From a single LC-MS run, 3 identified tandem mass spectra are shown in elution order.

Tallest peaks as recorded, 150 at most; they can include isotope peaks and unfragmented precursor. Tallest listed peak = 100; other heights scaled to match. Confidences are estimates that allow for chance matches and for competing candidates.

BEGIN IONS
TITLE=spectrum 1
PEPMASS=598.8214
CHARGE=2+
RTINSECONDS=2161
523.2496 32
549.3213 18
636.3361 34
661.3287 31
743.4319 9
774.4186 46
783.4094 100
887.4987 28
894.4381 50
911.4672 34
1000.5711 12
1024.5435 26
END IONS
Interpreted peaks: y4 = 523.25, y5 = 636.34, y6 = 783.41, y7-NH3 = 894.44, y7 = 911.47, y8 = 1024.54
Candidate sequences:
1. ATLQFLDNFK | near certain, 99%
Backbone bonds with an ion: 5 of 9
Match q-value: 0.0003

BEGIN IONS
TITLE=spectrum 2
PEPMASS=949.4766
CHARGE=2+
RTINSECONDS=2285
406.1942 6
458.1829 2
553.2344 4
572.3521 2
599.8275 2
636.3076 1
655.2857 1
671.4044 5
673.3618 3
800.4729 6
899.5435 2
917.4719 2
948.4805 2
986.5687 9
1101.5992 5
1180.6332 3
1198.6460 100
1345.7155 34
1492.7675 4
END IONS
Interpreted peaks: b3 = 406.19, b4 = 553.23, y5 = 572.35, y11++ = 599.83, b5-CH4SO = 636.31, y12++ = 673.36, y7 = 800.47, y8 = 899.54, p-CH4SO++ = 917.47, y9 = 986.57, y10 = 1101.60, y11-H2O = 1180.63, y11 = 1198.65, y12 = 1345.72, y13 = 1492.77
Candidate sequences:
1. IEYM(ox)FPDSVEVQGLVR | near certain, 99%
Backbone bonds with an ion: 8 of 15
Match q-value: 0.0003

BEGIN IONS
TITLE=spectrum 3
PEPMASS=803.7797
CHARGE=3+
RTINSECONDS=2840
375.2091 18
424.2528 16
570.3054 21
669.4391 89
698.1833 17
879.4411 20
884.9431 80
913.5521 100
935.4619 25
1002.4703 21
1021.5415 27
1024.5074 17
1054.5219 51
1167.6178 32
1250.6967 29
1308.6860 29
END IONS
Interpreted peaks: b3 = 375.21, internal-PVLN = 424.25, y6 = 669.44, y8 = 913.55, b9 = 1054.52, b10 = 1167.62
Candidate sequences:
1. IFNLDLSHNLLTDPFPVLNVK | very likely, 90%
Backbone bonds with an ion: 5 of 20
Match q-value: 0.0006

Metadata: Organism of origin: Arabidopsis thaliana. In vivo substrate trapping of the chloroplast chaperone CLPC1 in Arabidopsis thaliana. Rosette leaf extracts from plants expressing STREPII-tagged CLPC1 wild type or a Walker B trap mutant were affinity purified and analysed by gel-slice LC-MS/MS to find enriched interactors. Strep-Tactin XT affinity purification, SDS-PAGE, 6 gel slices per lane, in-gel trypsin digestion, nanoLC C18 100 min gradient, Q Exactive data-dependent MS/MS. Recorded for this sample: material: rosette leaf, StrepTactin affinity eluate. The proteins underwent trypsin digestion. Mass spectrometer used: Q Exactive.